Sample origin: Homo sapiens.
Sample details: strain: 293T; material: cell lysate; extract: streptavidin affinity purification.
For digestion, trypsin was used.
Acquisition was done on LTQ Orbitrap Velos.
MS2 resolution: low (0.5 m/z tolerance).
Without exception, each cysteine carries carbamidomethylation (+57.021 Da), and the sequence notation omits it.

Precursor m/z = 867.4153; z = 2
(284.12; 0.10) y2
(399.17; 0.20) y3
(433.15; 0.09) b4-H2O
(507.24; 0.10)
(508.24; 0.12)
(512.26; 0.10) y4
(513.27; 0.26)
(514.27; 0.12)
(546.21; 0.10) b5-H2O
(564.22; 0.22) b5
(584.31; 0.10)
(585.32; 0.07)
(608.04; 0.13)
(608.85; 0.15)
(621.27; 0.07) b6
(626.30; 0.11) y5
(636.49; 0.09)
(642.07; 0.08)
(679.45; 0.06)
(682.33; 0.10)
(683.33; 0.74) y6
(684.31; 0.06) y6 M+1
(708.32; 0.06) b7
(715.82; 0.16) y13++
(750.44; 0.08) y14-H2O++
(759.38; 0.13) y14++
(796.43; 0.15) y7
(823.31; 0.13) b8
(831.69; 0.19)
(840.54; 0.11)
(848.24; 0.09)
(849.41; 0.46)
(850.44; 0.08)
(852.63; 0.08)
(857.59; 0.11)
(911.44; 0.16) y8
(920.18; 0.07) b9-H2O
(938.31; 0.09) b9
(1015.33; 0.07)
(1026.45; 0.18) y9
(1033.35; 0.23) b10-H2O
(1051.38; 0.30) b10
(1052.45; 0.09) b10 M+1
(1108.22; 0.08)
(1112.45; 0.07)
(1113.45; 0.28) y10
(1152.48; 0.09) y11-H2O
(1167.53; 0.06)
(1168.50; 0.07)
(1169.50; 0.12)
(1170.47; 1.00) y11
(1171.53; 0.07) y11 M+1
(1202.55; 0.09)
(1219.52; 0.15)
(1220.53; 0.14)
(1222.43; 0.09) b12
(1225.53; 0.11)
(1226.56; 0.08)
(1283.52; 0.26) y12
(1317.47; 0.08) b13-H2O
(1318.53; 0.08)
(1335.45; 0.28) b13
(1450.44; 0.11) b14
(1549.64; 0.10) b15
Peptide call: DTSFLGSDDIGNIDVR[+10.0083]
ID confidence: firm
Modified residues: a heavy SILAC label on R16; Formula: C66[13C]6H114N16[15N]4O29; Bonds covered: 14 of 15; Species: Homo sapiens